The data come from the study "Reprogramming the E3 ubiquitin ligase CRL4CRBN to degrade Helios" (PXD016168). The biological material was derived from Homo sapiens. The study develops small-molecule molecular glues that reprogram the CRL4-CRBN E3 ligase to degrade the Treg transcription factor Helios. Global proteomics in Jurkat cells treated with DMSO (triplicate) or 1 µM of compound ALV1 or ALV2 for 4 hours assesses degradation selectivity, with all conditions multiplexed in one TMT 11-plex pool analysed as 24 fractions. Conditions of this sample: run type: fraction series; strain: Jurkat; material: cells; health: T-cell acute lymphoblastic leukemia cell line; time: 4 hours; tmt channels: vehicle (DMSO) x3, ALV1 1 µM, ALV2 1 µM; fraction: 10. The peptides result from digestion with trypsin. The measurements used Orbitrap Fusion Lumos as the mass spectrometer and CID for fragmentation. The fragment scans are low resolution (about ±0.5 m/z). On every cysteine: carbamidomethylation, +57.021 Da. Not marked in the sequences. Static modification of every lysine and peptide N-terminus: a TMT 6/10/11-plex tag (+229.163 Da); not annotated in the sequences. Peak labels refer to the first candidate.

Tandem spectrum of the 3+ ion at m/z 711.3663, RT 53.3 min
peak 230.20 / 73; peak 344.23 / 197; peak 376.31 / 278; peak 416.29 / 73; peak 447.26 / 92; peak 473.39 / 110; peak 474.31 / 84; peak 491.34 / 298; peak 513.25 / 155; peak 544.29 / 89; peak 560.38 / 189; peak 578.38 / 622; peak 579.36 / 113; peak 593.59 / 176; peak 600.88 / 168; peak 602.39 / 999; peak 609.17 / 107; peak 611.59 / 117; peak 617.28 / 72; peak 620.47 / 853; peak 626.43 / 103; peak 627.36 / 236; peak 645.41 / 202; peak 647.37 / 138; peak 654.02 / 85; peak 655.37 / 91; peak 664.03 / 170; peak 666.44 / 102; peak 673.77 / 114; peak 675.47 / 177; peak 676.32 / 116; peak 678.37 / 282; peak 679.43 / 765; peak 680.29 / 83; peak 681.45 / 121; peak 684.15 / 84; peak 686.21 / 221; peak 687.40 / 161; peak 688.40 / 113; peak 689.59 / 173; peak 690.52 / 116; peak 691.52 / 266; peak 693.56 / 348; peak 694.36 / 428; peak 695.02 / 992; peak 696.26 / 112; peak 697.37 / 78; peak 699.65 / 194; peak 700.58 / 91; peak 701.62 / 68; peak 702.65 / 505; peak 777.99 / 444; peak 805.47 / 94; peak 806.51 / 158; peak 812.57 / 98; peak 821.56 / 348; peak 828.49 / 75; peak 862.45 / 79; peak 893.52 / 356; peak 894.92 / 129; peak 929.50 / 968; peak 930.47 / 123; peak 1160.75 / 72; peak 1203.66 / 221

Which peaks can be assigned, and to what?
376.31: y1 +K
491.34: y2 +D
578.38: y3 +S
691.52: y4 +L
806.51: y5 +D
893.52: y6 +S
447.26: y6^2
1203.66: y9 +PNV
602.39: y9^2
666.44: y10^2 +Q
894.92: y15^2
344.23: b1 +N
627.36: b4 +PGE
929.50: b7 +SSQ
620.47: b10^2 +PNV
664.03: b11^2 +S
777.99: b13^2 +DL
821.56: b14^2 +S
560.38: y3-18
611.59: b10-18^2
812.57: b14-18^2
579.36: y3+i
930.47: b7+i

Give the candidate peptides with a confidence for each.
#1 NPGESSQPNVSDLSDK (0.99)

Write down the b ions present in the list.
b1, b4, b7, b10, b11, b13 and b14.

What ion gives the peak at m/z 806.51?
The annotation at m/z 806.51 is y5, which stands for the last 5 residues (DLSDK), charge 1+.

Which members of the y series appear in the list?
y1, y2, y3, y4, y5, y6, y9, y10 and y15.

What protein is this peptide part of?
Methylcytosine dioxygenase TET2 (TET2, Q6N021), residues 132 to 147.